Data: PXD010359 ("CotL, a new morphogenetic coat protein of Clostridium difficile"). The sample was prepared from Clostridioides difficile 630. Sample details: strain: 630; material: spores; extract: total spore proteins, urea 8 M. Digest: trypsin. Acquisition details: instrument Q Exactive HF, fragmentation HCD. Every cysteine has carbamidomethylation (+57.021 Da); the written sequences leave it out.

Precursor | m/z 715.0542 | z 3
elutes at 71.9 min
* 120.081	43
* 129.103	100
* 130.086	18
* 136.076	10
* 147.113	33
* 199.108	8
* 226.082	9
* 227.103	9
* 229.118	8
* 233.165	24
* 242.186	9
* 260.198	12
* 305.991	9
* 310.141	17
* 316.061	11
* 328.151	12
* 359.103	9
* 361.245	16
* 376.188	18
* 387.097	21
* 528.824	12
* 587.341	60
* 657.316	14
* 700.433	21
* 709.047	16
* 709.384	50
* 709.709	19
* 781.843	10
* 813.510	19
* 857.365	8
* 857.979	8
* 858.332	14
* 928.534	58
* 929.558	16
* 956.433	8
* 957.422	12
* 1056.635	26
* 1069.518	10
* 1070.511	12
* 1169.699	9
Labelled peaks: 147.113 is y1 +K; 260.198 is y2 +I; 361.245 is y3 +T; 587.341 is y5 +PE; 700.433 is y6 +L; 813.510 is y7 +I; 928.534 is y8 +D; 1056.635 is y9 +K; 528.824 is y9 2+; 857.979 is y15 2+; 129.103 is y1-H2O; 130.086 is y1-NH3; 242.186 is y2-H2O; 226.082 is b2-H2O; 857.365 is b8-H2O; 956.433 is b9-H2O; 957.422 is b9-NH3; 1069.518 is b10-H2O; 1070.511 is b10-NH3; 657.316 is b12-NH3 2+; 709.047 is prec-H2O 3+; 709.384 is prec-NH3 3+; 199.108 is internal-PE-CO; 227.103 is internal-PE; 229.118 is internal-EV; 310.141 is internal-PET-H2O; 328.151 is internal-PET
Candidates: {"QDGKETSEVLKDILPETIK": "very strong"}
Modifications: none; Chemical formula: C93H159N23O34; Theoretical neutral mass: 2142.1420 Da; Explained intensity: 73%; Cleavages seen: 9 of 18; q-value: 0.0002; Protein: Glycine--tRNA ligase beta subunit (glyS, Q182B8); Taxon: Clostridioides difficile